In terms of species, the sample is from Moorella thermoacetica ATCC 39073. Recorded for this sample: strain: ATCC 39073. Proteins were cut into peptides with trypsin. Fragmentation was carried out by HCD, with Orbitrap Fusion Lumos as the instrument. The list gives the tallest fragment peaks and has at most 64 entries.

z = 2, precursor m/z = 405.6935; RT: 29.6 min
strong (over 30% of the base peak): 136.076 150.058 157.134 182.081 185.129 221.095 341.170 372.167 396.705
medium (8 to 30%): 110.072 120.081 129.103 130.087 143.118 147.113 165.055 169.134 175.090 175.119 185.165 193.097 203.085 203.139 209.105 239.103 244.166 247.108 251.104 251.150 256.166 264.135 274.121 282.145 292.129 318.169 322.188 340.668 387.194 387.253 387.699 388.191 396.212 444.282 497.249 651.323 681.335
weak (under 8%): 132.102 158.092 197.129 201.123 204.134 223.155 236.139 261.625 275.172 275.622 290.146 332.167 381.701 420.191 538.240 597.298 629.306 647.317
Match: YAHLSGY (40%)
Explained peaks: [(110.07, "Imm-H"), (136.08, "Imm-Y"), (182.08, "y1"), (239.10, "y2"), (372.17, "b3"), (629.31, "b6"), (647.32, "y6")]